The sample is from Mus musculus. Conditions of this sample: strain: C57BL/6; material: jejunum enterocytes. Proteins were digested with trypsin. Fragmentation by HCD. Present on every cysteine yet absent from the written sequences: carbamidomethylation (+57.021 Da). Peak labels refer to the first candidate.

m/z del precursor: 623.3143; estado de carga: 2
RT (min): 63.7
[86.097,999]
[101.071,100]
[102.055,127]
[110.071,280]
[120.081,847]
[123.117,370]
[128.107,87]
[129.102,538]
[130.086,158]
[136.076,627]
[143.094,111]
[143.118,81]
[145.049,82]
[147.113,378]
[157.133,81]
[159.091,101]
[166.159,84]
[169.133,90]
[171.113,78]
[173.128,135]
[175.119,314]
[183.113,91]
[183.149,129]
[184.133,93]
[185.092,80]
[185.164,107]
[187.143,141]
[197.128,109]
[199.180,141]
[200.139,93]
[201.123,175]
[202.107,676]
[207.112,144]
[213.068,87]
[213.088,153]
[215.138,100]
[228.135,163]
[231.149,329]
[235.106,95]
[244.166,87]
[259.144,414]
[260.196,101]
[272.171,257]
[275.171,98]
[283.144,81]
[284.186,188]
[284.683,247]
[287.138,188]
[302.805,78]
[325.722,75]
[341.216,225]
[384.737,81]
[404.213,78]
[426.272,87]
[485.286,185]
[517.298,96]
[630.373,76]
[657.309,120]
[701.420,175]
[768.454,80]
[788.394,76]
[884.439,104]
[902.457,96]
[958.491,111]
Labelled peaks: 86.097 immonium L/I; 120.081 immonium F; 136.076 immonium Y; 129.102 y1-H2O; 147.113 y1; 701.420 y7; 201.123 y2-NH3; 130.086 y1-NH3; 207.112 a2; 102.055 immonium E; 275.171 y3; 517.298 y5; 235.106 b2; 200.139 y2-H2O; 404.213 y4
Peptide candidates:
  FSYM[+15.9949]AIIEGAK: confident, 99%
Theoretical neutral mass: 1244.6111 Da
Share of listed intensity explained: 39%
Backbone bonds with an ion: 6 of 10
Organism: Mus musculus
Observed mass: 1244.614 Da
Residues whose order the peaks leave open: F1-S2, Y3-M4, A5-I6, G9-A10